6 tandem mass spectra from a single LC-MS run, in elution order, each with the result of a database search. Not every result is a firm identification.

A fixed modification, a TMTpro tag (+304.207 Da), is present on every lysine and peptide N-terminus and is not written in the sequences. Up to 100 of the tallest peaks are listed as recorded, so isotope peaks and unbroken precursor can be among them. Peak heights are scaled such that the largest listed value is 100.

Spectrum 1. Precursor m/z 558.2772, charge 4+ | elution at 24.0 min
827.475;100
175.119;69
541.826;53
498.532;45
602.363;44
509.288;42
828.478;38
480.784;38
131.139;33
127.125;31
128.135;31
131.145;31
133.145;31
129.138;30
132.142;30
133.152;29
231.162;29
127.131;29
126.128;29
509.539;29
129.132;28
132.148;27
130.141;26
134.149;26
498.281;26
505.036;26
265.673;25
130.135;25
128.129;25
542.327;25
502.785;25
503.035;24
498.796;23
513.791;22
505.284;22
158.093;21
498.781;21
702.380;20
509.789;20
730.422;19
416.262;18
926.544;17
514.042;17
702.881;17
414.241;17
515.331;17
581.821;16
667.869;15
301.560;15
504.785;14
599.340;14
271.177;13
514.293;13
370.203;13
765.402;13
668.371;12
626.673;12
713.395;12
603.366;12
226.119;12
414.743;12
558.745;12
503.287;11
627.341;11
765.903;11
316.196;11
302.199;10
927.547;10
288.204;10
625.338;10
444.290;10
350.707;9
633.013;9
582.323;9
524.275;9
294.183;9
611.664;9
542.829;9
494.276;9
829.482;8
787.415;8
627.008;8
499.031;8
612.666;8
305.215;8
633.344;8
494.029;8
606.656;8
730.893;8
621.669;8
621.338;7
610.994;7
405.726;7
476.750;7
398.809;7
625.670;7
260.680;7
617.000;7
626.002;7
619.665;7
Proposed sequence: RS(+79.97)TS(+79.97)HDRVPQSVQIR
Certainty: 90%
Next best: RS(+79.97)T(+79.97)SHDRVPQSVQIR [5%]
The peaks do not settle the modification site.
Chemical formula: C80[13C]7H151N29[15N]2O33P2
Monoisotopic mass: 2229.0741 Da
Backbone bonds with an ion: 12 of 14
From protein: Rho GTPase-activating protein 21 (Arhgap21, Q6DFV3)
Residues: 435-449
Organism: Mus musculus
Measured neutral mass: 2229.080 Da
Labelled peaks, taking the likeliest candidate:
m/z 126.128: tag reporter
m/z 127.125: tag reporter
m/z 127.131: tag reporter
m/z 128.129: tag reporter
m/z 128.135: tag reporter
m/z 129.132: tag reporter
m/z 129.138: tag reporter
m/z 130.135: tag reporter
m/z 130.141: tag reporter
m/z 131.139: tag reporter
m/z 131.145: tag reporter
m/z 132.142: tag reporter
m/z 132.148: tag reporter
m/z 133.145: tag reporter
m/z 133.152: tag reporter
m/z 134.149: tag reporter
m/z 158.093: y1-NH3
m/z 175.119: y1
m/z 226.119: int. PQ
m/z 231.162: b1 2+
m/z 265.673: b2-H3PO4 2+
m/z 271.177: y2-NH3
m/z 288.204: y2
m/z 305.215: tag ion
m/z 316.196: b3-H3PO4 2+
m/z 405.726: y7-NH3 2+
m/z 414.241: y7 2+
m/z 414.743: y7 2+ M+1
m/z 416.262: y3
m/z 515.331: y4
m/z 541.826: y9 2+
m/z 542.327: y9 2+ M+1
m/z 542.829: y9 2+ M+2
m/z 599.340: y10 2+
m/z 602.363: y5
m/z 603.366: y5 M+1
m/z 667.869: y11 2+
m/z 668.371: y11 2+ M+1
m/z 702.380: y12-H3PO4 2+
m/z 702.881: y12-H3PO4 2+ M+1
m/z 713.395: y6-NH3
m/z 730.422: y6
m/z 827.475: y7
m/z 828.478: y7 M+1
m/z 829.482: y7 M+2
m/z 926.544: y8
m/z 927.547: y8 M+1

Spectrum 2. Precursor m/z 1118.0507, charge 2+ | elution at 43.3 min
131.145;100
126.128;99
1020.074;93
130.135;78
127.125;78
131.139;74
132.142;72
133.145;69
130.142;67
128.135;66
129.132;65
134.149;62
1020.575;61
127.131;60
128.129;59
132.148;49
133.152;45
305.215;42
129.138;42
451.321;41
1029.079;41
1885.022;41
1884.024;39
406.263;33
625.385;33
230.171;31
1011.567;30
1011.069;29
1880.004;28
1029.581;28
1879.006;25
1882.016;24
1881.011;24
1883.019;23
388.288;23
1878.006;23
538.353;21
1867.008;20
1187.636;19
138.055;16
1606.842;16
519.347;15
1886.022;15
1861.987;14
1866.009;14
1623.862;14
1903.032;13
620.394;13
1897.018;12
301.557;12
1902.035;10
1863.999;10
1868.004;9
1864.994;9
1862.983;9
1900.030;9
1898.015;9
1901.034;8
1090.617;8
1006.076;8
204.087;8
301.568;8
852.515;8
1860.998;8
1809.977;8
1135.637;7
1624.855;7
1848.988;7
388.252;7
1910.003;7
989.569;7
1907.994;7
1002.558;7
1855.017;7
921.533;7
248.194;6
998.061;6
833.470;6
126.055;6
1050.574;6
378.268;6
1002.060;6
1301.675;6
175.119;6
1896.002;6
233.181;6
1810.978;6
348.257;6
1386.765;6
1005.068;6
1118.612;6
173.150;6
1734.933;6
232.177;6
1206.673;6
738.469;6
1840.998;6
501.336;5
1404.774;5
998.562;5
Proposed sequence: TLTSGS(+79.97)RES(+79.97)NISSK
Certainty: 98%
Chemical formula: C74[13C]14H155N21[15N]4O37P2
Monoisotopic mass: 2234.0842 Da
Backbone bonds with an ion: 8 of 13
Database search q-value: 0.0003
From protein: BTB/POZ domain-containing protein KCTD16 (Kctd16, Q5DTY9)
Residues: 367-380
Organism: Mus musculus
Measured neutral mass: 2234.087 Da
Labelled peaks:
m/z 126.128: tag reporter
m/z 127.125: tag reporter
m/z 127.131: tag reporter
m/z 128.129: tag reporter
m/z 128.135: tag reporter
m/z 129.132: tag reporter
m/z 129.138: tag reporter
m/z 130.135: tag reporter
m/z 130.142: tag reporter
m/z 131.139: tag reporter
m/z 131.145: tag reporter
m/z 132.142: tag reporter
m/z 132.148: tag reporter
m/z 133.145: tag reporter
m/z 133.152: tag reporter
m/z 134.149: tag reporter
m/z 305.215: tag ion
m/z 378.268: a1
m/z 406.263: b1
m/z 451.321: y1
m/z 501.336: b2-H2O
m/z 519.347: b2
m/z 538.353: y2
m/z 620.394: b3
m/z 625.385: y3
m/z 738.469: y4
m/z 833.470: b6-H3PO4
m/z 852.515: y5
m/z 921.533: y6-H3PO4
m/z 989.569: b7-H3PO4
m/z 1050.574: y7-H3PO4
m/z 1206.673: y8-H3PO4

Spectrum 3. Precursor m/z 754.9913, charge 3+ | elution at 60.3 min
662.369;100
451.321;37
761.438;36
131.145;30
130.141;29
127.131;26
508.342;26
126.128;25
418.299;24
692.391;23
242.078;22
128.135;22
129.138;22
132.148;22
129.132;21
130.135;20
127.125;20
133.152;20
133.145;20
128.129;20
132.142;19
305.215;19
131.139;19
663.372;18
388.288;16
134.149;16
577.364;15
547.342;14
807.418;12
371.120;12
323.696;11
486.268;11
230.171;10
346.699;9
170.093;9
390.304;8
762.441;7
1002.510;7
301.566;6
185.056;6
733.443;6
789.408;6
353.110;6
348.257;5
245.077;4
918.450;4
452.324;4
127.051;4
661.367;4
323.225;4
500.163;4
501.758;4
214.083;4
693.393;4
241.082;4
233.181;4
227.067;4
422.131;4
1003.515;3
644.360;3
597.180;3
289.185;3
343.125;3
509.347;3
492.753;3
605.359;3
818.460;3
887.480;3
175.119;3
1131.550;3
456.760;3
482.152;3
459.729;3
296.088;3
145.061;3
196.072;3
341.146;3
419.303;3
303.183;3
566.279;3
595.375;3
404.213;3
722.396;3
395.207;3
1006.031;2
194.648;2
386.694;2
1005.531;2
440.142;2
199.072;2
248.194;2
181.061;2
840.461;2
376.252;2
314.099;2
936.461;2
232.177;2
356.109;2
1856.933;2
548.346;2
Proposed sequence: IEDVGS(+79.97)DEEDDS(+79.97)GK
Certainty: 99%
Chemical formula: C74[13C]14H143N17[15N]4O43P2
Monoisotopic mass: 2261.9475 Da
Backbone bonds with an ion: 7 of 13
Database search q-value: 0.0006
From protein: Heat shock protein HSP 90-beta (Hsp90ab1, P11499)
Residues: 250-263
Organism: Mus musculus
Measured neutral mass: 2261.952 Da
Labelled peaks:
m/z 126.128: tag reporter
m/z 127.125: tag reporter
m/z 127.131: tag reporter
m/z 128.129: tag reporter
m/z 128.135: tag reporter
m/z 129.132: tag reporter
m/z 129.138: tag reporter
m/z 130.135: tag reporter
m/z 130.141: tag reporter
m/z 131.139: tag reporter
m/z 131.145: tag reporter
m/z 132.142: tag reporter
m/z 132.148: tag reporter
m/z 133.145: tag reporter
m/z 133.152: tag reporter
m/z 134.149: tag reporter
m/z 227.067: int. ED-H2O
m/z 245.077: int. ED
m/z 289.185: y3-H3PO4 2+
m/z 305.215: tag ion
m/z 346.699: y4-H3PO4 2+
m/z 390.304: a1
m/z 404.213: y5-H3PO4 2+
m/z 418.299: b1
m/z 419.303: b1 M+1
m/z 451.321: y1
m/z 452.324: y1 M+1
m/z 508.342: y2
m/z 509.347: y2 M+1
m/z 547.342: b2
m/z 548.346: b2 M+1
m/z 577.364: y3-H3PO4
m/z 644.360: b3-H2O
m/z 662.369: b3
m/z 663.372: b3 M+1
m/z 692.391: y4-H3PO4
m/z 693.393: y4-H3PO4 M+1
m/z 733.443: a4
m/z 761.438: b4
m/z 762.441: b4 M+1
m/z 807.418: y5-H3PO4
m/z 818.460: b5
m/z 887.480: b6-H3PO4
m/z 936.461: y6-H3PO4
m/z 1002.510: b7-H3PO4
m/z 1003.515: b7-H3PO4 M+1
m/z 1131.550: b8-H3PO4

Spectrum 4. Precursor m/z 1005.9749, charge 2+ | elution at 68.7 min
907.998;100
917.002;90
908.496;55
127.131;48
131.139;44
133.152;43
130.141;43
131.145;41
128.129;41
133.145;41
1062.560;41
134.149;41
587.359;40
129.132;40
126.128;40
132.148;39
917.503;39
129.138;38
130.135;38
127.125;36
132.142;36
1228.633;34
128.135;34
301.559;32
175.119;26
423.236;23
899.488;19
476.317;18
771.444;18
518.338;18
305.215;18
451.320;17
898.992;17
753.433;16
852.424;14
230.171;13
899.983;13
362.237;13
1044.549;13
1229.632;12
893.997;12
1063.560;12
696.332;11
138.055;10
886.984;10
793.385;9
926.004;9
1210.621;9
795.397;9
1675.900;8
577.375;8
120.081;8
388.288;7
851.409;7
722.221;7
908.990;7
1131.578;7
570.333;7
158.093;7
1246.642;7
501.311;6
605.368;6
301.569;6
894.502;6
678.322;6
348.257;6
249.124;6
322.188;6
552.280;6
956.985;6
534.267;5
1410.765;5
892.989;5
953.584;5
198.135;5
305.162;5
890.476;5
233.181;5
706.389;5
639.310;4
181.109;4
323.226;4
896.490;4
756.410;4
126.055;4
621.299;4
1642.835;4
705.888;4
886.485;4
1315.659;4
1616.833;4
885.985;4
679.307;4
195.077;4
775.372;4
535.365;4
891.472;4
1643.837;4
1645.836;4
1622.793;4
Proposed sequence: GRS(+79.97)PS(+79.97)PLGVGSETFR
Certainty: 99%
Chemical formula: C74[13C]7H134N22[15N]2O31P2
Monoisotopic mass: 2009.9298 Da
Backbone bonds with an ion: 11 of 14
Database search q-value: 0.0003
From protein: Microtubule cross-linking factor 1 (Mtcl1, Q3UHU5)
Residues: 1797-1811
Organism: Mus musculus
Measured neutral mass: 2009.935 Da
Labelled peaks:
m/z 120.081: immonium F
m/z 126.128: tag reporter
m/z 127.125: tag reporter
m/z 127.131: tag reporter
m/z 128.129: tag reporter
m/z 128.135: tag reporter
m/z 129.132: tag reporter
m/z 129.138: tag reporter
m/z 130.135: tag reporter
m/z 130.141: tag reporter
m/z 131.139: tag reporter
m/z 131.145: tag reporter
m/z 132.142: tag reporter
m/z 132.148: tag reporter
m/z 133.145: tag reporter
m/z 133.152: tag reporter
m/z 134.149: tag reporter
m/z 158.093: y1-NH3
m/z 175.119: y1
m/z 305.162: y2-NH3
m/z 305.215: tag ion
m/z 322.188: y2
m/z 362.237: b1
m/z 423.236: y3
m/z 501.311: b2-NH3
m/z 518.338: b2
m/z 534.267: y4-H2O
m/z 552.280: y4
m/z 587.359: b3-H3PO4
m/z 621.299: y5-H2O
m/z 639.310: y5
m/z 678.322: y6-H2O
m/z 679.307: y6-NH3
m/z 696.332: y6
m/z 795.397: y7
m/z 851.409: b5-H3PO4
m/z 852.424: y8
m/z 956.985: p-H3PO4 2+
m/z 1044.549: y10-H2O
m/z 1062.560: y10
m/z 1063.560: y10 M+1
m/z 1131.578: y11-H3PO4
m/z 1228.633: y12-H3PO4
m/z 1229.632: y12-H3PO4 M+1

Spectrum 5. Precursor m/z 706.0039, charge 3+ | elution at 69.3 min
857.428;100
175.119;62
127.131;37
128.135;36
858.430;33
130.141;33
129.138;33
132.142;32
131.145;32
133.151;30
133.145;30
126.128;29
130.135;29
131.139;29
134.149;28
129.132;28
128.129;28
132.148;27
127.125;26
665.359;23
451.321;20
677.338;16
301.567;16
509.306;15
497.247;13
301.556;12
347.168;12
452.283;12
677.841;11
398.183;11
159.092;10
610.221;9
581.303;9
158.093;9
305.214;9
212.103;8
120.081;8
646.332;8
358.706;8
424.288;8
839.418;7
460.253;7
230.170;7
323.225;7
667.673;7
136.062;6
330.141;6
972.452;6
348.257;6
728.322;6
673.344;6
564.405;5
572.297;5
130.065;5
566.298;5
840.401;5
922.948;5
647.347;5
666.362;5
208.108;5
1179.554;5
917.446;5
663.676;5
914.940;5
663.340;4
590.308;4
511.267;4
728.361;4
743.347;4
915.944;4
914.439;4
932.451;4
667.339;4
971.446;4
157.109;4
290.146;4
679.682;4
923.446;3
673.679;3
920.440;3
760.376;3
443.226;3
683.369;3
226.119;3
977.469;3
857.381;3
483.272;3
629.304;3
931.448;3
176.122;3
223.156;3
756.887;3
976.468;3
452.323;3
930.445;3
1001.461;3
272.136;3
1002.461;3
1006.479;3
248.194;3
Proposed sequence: FGSS(+79.97)PQRDPNWIGDR
Certainty: 80%
Next best: FGS(+79.97)SPQRDPNWIGDR [15%]
The peaks do not settle the modification site.
From protein: Protein CASC3 (Casc3, Q8K3W3)
Residues: 260-274
Organism: Mus musculus
Measured neutral mass: 2114.990 Da
Labelled peaks, taking the likeliest candidate:
m/z 120.081: immonium F
m/z 126.128: tag reporter
m/z 127.125: tag reporter
m/z 127.131: tag reporter
m/z 128.129: tag reporter
m/z 128.135: tag reporter
m/z 129.132: tag reporter
m/z 129.138: tag reporter
m/z 130.135: tag reporter
m/z 130.141: tag reporter
m/z 131.139: tag reporter
m/z 131.145: tag reporter
m/z 132.142: tag reporter
m/z 132.148: tag reporter
m/z 133.145: tag reporter
m/z 133.151: tag reporter
m/z 134.149: tag reporter
m/z 157.109: y1-H2O
m/z 158.093: y1-NH3
m/z 159.092: immonium W
m/z 175.119: y1
m/z 176.122: y1 M+1
m/z 212.103: int. PN
m/z 226.119: int. PQ
m/z 272.136: y2-H2O
m/z 290.146: y2
m/z 305.214: tag ion
m/z 330.141: y3-NH3
m/z 347.168: y3
m/z 398.183: int. PNW
m/z 424.288: a1
m/z 443.226: y4-NH3
m/z 452.283: b1
m/z 460.253: y4
m/z 497.247: int. PQRD
m/z 509.306: b2
m/z 511.267: int. PNWI
m/z 581.303: b8-H3PO4 2+
m/z 629.304: y5-NH3
m/z 646.332: y5
m/z 665.359: b4-H3PO4
m/z 666.362: b4-H3PO4 M+1
m/z 673.344: p-H3PO4 3+
m/z 673.679: p-H3PO4 3+ M+1
m/z 677.338: y11 2+
m/z 677.841: y11 2+ M+1
m/z 743.347: y6-NH3
m/z 760.376: y6
m/z 839.418: y7-H2O
m/z 840.401: y7-NH3
m/z 857.428: y7
m/z 858.430: y7 M+1
m/z 971.446: b14 2+
m/z 972.452: y8

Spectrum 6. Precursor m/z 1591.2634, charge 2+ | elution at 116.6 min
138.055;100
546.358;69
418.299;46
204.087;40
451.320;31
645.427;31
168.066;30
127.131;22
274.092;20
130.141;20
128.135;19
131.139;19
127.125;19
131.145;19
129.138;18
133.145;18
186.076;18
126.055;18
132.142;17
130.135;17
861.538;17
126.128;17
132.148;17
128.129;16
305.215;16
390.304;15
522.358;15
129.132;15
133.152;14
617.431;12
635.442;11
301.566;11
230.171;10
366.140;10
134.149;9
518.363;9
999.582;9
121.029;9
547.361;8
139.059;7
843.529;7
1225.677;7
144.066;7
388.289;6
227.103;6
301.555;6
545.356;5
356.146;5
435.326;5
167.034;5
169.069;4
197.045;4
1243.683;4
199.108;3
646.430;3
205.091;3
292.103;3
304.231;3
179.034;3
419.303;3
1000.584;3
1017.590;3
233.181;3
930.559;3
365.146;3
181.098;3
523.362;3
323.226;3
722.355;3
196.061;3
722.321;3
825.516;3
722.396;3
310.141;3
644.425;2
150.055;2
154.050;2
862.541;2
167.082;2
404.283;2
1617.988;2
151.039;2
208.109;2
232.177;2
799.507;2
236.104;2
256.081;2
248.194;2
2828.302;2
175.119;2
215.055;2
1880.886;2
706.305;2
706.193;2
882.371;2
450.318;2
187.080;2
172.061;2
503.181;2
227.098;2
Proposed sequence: LQVPTPEEM(+15.99)SNLT(+79.97)PESS(+79.97)PELAK
Certainty: 45%
Next best: LQVPT(+79.97)PEEM(+15.99)SNLTPESS(+79.97)PELAK [25%]; LQVPTPEEM(+15.99)S(+79.97)NLTPESS(+79.97)PELAK [20%]; LQVPTPEEM(+15.99)SNLT(+79.97)PES(+79.97)SPELAK [5%]
The peaks do not settle the modification site.
From protein: Serine/threonine-protein kinase BRSK2 (Brsk2, Q69Z98)
Residues: 498-519
Organism: Mus musculus
Measured neutral mass: 3180.512 Da
Labelled peaks, taking the likeliest candidate:
m/z 126.128: tag reporter
m/z 127.125: tag reporter
m/z 127.131: tag reporter
m/z 128.129: tag reporter
m/z 128.135: tag reporter
m/z 129.132: tag reporter
m/z 129.138: tag reporter
m/z 130.135: tag reporter
m/z 130.141: tag reporter
m/z 131.139: tag reporter
m/z 131.145: tag reporter
m/z 132.142: tag reporter
m/z 132.148: tag reporter
m/z 133.145: tag reporter
m/z 133.152: tag reporter
m/z 134.149: tag reporter
m/z 305.215: tag ion
m/z 356.146: int. PEE
m/z 390.304: a1
m/z 418.299: b1
m/z 419.303: b1 M+1
m/z 451.320: y1
m/z 503.181: int. PEEM(+15.99)
m/z 518.363: a2
m/z 522.358: y2
m/z 523.362: y2 M+1
m/z 546.358: b2
m/z 547.361: b2 M+1
m/z 617.431: a3
m/z 635.442: y3
m/z 645.427: b3
m/z 646.430: b3 M+1
m/z 825.516: b5-H2O
m/z 843.529: b5
m/z 861.538: y5
m/z 862.541: y5 M+1
m/z 930.559: y6-H3PO4
m/z 1017.590: y7-H3PO4
m/z 1243.683: y9-H3PO4

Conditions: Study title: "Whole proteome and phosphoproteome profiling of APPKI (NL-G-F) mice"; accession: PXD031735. The biological material was derived from Mus musculus. Brain proteome and phosphoproteome of APP knock-in (NL-G-F) mice were profiled with TMT labelling and compared with wild type controls to understand molecular changes in amyloid pathology. Recorded for this sample: material: brain. Digestion: trypsin. Setup: Q Exactive HF, HCD.